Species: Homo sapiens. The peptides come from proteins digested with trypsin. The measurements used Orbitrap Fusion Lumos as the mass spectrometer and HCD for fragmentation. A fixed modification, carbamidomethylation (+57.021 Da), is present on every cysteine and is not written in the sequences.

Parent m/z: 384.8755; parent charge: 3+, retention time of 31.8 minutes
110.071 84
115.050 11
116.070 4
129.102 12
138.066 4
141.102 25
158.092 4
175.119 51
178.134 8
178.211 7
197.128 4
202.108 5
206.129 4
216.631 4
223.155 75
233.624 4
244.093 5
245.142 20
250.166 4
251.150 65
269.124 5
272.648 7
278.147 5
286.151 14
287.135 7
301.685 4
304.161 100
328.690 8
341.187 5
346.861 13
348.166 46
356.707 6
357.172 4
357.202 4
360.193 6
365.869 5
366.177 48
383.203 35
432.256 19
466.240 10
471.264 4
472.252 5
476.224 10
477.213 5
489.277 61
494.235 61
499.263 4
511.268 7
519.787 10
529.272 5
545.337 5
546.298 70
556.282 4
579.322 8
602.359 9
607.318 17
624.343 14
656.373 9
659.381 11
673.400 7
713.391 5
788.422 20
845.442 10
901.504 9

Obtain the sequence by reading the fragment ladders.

Precursor neutral mass is 1151.605 Da (m/z 384.8755, charge state 3+).

y ladder as read from the C-terminus, with water plus a proton (19.018) as the base:
y1 175.119: +156.101 = R
y2 304.161: +129.042 = E
y? 546.298: +242.137 = maybe E + L/I, or K + N; order not shown
y? 659.381: +113.083 = L/I
Last y ion to MH+: 493.23 = a gap that this step does not resolve

b ladder (N-terminus first), start = proton (1.007):
b2 251.150: +250.143 = maybe H + L/I; order not shown
b3 366.177: +115.027 = D
b4 494.235: +128.058 = Q
b5 607.318: +113.083 = L/I
Last b ion to MH+ minus water: 527.28 = a gap that this step does not resolve

The steps fix {250.143}DQL{242.137}ER, where a mass stands for residues that they leave open. Leu and Ile weigh the same, so both are written L.

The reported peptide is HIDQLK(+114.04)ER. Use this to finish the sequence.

250.143: HI, 250.143 by calculation
242.137: K(+114.04), 242.138 by calculation
The whole peptide comes to 1151.605 Da, against 1151.605 measured.

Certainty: firm
Explained peaks:
mz,ion
110.071,imm H
158.092,y1-NH3
175.119,y1
223.155,a2
244.093,int. DQ
251.150,b2
286.151,y2-H2O
287.135,y2-NH3
304.161,y2
348.166,b3-H2O
366.177,b3
466.240,a4
476.224,b4-H2O
477.213,b4-NH3
494.235,b4
529.272,y3-NH3
546.298,y3
579.322,a5
607.318,b5
659.381,y4